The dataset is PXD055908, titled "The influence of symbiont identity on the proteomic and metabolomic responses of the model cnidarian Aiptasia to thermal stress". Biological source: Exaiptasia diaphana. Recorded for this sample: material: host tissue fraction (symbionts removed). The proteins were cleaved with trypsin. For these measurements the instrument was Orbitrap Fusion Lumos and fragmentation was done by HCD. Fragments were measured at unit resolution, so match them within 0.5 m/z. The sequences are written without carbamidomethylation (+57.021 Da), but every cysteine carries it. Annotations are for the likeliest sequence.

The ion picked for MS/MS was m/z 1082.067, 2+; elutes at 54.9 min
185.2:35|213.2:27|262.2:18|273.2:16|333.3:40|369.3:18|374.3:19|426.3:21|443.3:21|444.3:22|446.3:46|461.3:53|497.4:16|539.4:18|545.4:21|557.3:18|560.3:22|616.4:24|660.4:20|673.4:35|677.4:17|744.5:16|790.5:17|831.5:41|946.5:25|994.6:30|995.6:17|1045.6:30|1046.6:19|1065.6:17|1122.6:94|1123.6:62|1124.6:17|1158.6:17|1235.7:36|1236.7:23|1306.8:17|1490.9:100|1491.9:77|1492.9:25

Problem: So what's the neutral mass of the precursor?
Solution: From (m/z − 1.00728) × 2 we get 2162.119 Da.

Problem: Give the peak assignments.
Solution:
185.2	a2
213.2	b2
262.2	y2
333.3	y3
446.3	y4
545.4	y5
616.4	y6
673.4	b7
744.5	y7
831.5	y8
994.6	y9
995.6	y9 isotope
1065.6	y10
1122.6	y11
1123.6	y11 isotope
1235.7	y12
1236.7	y12 isotope
1306.8	y13
1490.9	y15
1491.9	y15 isotope

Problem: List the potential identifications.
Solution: IVSTSNAPSAIGAYSQAVIADK (confidence 99%)

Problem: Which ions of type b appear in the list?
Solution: b2 and b7.

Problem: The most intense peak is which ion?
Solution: m/z 1490.9 is due to y15, that is, the last 15 residues (PSAIGAYSQAVIADK), charge 1+.